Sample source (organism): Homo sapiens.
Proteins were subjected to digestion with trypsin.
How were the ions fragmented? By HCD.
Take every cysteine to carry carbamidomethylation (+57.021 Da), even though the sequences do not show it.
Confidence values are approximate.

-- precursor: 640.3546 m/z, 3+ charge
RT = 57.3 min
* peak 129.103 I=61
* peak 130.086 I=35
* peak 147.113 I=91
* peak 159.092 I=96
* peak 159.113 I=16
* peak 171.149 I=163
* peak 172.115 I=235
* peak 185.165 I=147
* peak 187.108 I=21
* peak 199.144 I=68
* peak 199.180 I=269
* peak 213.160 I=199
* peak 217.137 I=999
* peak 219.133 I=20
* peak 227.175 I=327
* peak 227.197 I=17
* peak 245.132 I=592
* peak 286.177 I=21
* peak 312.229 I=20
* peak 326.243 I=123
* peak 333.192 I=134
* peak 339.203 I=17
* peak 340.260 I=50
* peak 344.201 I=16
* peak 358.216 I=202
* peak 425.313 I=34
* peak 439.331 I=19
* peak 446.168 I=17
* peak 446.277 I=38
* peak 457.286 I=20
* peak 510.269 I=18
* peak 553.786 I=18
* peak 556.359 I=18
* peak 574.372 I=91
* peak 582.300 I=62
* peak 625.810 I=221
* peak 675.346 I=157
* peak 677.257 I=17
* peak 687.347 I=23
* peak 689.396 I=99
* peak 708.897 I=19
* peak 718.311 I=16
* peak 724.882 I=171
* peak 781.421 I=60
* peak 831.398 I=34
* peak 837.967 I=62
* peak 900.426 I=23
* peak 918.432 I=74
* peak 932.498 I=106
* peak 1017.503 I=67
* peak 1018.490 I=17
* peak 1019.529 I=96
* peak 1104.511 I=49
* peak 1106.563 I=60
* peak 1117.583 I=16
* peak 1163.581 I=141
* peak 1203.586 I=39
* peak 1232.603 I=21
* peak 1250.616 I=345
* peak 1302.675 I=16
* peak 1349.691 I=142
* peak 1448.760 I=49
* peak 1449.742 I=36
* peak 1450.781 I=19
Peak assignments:
| m/z | ion |
|---|---|
| 129.103 | y1-H2O |
| 130.086 | y1-NH3 |
| 147.113 | y1 |
| 159.092 | imm W |
| 159.113 | internal-VS-CO |
| 171.149 | internal-VV-CO |
| 185.165 | internal-IV-CO |
| 187.108 | internal-VS |
| 199.144 | internal-VV |
| 199.180 | internal-LI-CO |
| 213.160 | internal-IV |
| 217.137 | a2 |
| 227.175 | internal-LI |
| 245.132 | b2 |
| 286.177 | internal-VVS |
| 312.229 | internal-IVV |
| 326.243 | internal-IIV |
| 333.192 | y2 |
| 340.260 | internal-LII |
| 358.216 | b3 |
| 425.313 | internal-IIVV |
| 439.331 | internal-LIIV |
| 446.168 | internal-SGWD |
| 446.277 | y3 |
| 510.269 | y8^2 |
| 553.786 | y9^2 |
| 556.359 | y4-H2O |
| 574.372 | y4 |
| 582.300 | y10^2 |
| 625.810 | y11^2 |
| 675.346 | y12^2 |
| 689.396 | y5 |
| 724.882 | y13^2 |
| 781.421 | y14^2 |
| 837.967 | y15^2 |
| 932.498 | y7 |
| 1019.529 | y8 |
| 1106.563 | y9 |
| 1163.581 | y10 |
| 1232.603 | y11-H2O |
| 1250.616 | y11 |
| 1349.691 | y12 |
| 1448.760 | y13 |
Candidates, best first:
1) MLIIVVSGSSGWDKLWK	99%
PTMs: none
Elemental formula: C90H143N21O23S
Calculated monoisotopic mass: 1918.0386 Da
Mass error: +1.7 ppm
Share of listed intensity explained: 88%
Organism: Homo sapiens
Residues whose order the peaks leave open: M1-L2, G11-W12